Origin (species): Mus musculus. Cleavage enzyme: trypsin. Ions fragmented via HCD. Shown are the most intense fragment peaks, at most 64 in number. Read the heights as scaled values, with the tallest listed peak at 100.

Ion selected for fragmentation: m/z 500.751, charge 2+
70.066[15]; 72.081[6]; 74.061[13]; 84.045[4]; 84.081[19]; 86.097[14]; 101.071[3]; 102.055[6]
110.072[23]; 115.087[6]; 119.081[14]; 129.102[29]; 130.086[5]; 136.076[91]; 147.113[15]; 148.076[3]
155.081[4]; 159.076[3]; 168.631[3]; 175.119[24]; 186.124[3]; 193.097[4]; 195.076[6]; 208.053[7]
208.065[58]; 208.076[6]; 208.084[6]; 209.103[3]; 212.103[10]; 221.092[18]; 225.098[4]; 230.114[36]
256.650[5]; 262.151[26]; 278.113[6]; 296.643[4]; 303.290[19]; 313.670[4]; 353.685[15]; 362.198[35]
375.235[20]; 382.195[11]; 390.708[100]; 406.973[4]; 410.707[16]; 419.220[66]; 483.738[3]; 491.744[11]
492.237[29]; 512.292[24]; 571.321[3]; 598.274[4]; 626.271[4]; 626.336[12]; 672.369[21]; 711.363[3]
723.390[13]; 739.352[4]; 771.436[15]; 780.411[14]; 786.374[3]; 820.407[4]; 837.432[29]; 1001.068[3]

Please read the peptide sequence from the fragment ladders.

Precursor (2+) at m/z 500.751: neutral mass 999.487 Da.

y series | from C-terminus | start H2O + H+ (19.018):
y1 175.119: +156.101 = R
y2 262.151: +87.032 = S
y3 375.235: +113.084 = L/I
y4 512.292: +137.057 = H
y5 626.336: +114.044 = N
y6 723.390: +97.054 = P
y7 780.411: +57.021 = G
y8 837.432: +57.021 = G
MH+ exceeds the last y ion by 163.06, corresponding to Y

In the b series, reading runs from the N-terminus and begins at a proton (1.007):
b2 221.092: +220.085 = a mass that would fit G + Y
b3 278.113: +57.021 = G
b? 626.271: +348.158 = a stretch that the mass alone does not identify
b? 739.352: +113.081 = L/I
Delta (MH+ - H2O - last b): 243.13 = a mass that would fit D + K, or R + S

Spectrum assigned to YGGPNHISR (calc. 999.489 Da). Caveat: nothing in these steps tells L from I.

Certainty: very high
Marked peaks: 175.119 (y1), 262.151 (y2), 375.235 (y3), 512.292 (y4), 256.650 (y4 2+), 626.336 (y5), 313.670 (y5 2+), 723.390 (y6), 362.198 (y6 2+), 780.411 (y7), 390.708 (y7 2+), 837.432 (y8), 419.220 (y8 2+), 221.092 (b2), 278.113 (b3), 626.271 (b6), 739.352 (b7), 353.685 (y6-NH3 2+), 382.195 (y7-NH3 2+), 820.407 (y8-NH3), 410.707 (y8-NH3 2+), 193.097 (a2), 598.274 (a6), 491.744 (precursor-H2O 2+), 492.237 (precursor-NH3 2+), 155.081 (int. GP), 212.103 (int. PN), 70.066 (P immonium), 86.097 (L/I immonium), 110.072 (H immonium), 136.076 (Y immonium)